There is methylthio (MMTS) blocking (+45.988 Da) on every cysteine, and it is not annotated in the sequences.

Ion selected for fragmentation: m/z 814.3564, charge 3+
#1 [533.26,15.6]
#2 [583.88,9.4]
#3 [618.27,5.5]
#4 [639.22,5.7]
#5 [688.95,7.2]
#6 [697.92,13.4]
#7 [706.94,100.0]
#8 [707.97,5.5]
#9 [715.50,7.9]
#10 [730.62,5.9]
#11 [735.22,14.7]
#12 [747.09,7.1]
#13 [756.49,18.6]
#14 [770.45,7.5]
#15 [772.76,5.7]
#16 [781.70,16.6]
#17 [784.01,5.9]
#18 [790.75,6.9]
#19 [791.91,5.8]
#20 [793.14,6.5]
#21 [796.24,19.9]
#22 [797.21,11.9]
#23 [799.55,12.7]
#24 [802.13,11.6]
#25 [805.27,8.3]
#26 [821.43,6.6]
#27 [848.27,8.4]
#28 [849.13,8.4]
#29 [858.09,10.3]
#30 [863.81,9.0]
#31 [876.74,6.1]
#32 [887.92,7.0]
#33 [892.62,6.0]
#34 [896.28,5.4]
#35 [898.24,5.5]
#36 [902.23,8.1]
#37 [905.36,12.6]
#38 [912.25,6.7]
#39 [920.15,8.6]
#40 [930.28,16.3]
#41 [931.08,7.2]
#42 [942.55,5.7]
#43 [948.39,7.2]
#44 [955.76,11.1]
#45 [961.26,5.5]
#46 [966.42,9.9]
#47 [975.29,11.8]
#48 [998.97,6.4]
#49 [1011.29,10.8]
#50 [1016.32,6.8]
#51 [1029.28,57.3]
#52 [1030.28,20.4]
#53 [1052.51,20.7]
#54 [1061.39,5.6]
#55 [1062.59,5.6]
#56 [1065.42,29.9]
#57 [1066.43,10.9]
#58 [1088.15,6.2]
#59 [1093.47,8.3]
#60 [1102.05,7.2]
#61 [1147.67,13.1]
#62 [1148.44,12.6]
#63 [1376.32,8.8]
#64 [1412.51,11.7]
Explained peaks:
y9++: 533.26
y10++: 583.88
b6: 639.22
b13++: 688.95
y12++: 706.94
y13++: 756.49
y16++ or a9: 902.23
b9-H2O: 912.25
b9: 930.28
b9 isotope: 931.08
b18-H2O++: 961.26
y17-H2O++: 966.42
y17++: 975.29
b10-H2O: 1011.29
b10: 1029.28
b10 isotope: 1030.28
y19-H2O++: 1052.51
y19++: 1061.39
y9: 1065.42
y9 isotope: 1066.43
b13: 1376.32
y12: 1412.51
Peptide candidates:
  CAVGDFSGFVPCTPFGCLELIK (90%)
Molecular formula: C108H165N23O29S6 | Mass error: +0.2 ppm | Share of listed intensity explained: 52% | Backbone bonds with an ion: 7 of 21 | Observed mass: 2440.047 Da

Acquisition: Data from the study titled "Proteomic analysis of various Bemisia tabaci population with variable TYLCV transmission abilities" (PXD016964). The origin of the sample is Bemisia tabaci. Experimental condition: material: whole adult insects; medium: cotton seedlings. Digested with trypsin. The peptides were measured on LTQ Orbitrap Velos. Low-resolution MS/MS; allow 0.5 m/z on fragment masses.